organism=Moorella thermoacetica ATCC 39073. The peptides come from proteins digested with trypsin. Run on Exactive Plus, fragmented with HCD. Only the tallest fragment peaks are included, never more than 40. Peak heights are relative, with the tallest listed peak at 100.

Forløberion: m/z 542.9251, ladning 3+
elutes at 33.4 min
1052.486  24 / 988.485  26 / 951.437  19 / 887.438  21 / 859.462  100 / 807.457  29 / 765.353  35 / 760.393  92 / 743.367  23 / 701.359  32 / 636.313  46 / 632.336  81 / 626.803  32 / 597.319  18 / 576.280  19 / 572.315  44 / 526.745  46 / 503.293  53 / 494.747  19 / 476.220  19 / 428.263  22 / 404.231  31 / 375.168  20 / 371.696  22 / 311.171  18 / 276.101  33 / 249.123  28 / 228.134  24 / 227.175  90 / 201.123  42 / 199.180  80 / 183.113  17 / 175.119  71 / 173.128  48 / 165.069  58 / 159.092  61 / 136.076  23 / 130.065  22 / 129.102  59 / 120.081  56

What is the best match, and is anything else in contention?
- M(ox)QVTVTWEGEKM(ox)R 99%

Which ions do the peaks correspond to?
| m/z | ion |
|---|---|
| 175.119 | y1 |
| 159.092 | Imm-W |
| 526.745 | y8 2+ |
| 636.313 | y5 |
| 572.315 | y5-CH4SO |
| 765.353 | y6 |
| 276.101 | b2 |
| 701.359 | y6-CH4SO |
| 626.803 | y10 2+ |
| 988.485 | y8-CH4SO |
| 1052.486 | y8 |
| 887.438 | y7-CH4SO |
| 375.168 | b3 |
| 494.747 | y8-CH4SO 2+ |
| 476.220 | b4 |
| 951.437 | y7 |
| 576.280 | y9 2+ |
| 311.171 | b3-CH4SO |
Looks chimeric with: LLVQEGATVR [z=2] - b2 227.175, y5 503.293, y6 632.336, y7 760.393, y8 859.462